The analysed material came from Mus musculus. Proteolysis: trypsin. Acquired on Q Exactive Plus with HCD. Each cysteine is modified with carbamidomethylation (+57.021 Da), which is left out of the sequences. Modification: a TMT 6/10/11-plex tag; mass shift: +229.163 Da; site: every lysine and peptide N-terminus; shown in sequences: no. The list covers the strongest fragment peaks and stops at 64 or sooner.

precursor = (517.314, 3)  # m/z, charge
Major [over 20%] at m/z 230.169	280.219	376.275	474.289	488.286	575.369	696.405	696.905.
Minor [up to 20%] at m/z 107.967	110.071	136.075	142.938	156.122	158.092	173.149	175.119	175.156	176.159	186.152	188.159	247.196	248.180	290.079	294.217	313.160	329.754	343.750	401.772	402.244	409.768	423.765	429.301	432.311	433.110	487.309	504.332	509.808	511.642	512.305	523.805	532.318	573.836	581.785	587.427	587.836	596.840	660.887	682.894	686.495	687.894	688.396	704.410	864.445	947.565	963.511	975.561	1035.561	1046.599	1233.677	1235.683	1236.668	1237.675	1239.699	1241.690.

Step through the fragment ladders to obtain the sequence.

From precursor m/z 517.314 and charge 3+, the neutral mass comes to 1548.920 Da.

y ladder, starting at 19.018 for water plus a proton, read from the C-terminus:
y1 376.275: +357.257 = K(+229.16)
y2 504.332: +128.057 = Q
y3 575.369: +71.037 = A
y4 704.410: +129.041 = E
y5 864.445: +160.035 = C(+57.02)
y6 963.511: +99.066 = V
Subtract the last y ion from the whole peptide (MH+): 586.42 = K(+229.16) with the terminal +229.16

From the N-terminus, the b series, with one proton (1.007) as its origin:
b1 587.427: +586.420 = K(+229.16) with the terminal +229.16
b2 686.495: +99.068 = V
b4 975.561: +289.066 = a mass that would fit C(+57.02) + E
b5 1046.599: +71.038 = A
Delta mass, final b ion to full peptide (MH+ minus water): 485.32 = a mass that would fit K(+229.16) + Q

Calculated mass 1548.927 Da; matched peptide KVCEAQK.

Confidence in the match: confident
What each peak is:
cleaved tag 230.169
b1^2 294.217
b2^2 343.750
y1 376.275
b3^2 423.765
y2-NH3 487.309
b4^2 488.286
y2 504.332
precursor-NH3^3 511.642
b5^2 523.805
y3 575.369
b1 587.427
b6^2 587.836
b2 686.495
y4 704.410
y5 864.445
a4 947.565
y6 963.511
b4 975.561
b5 1046.599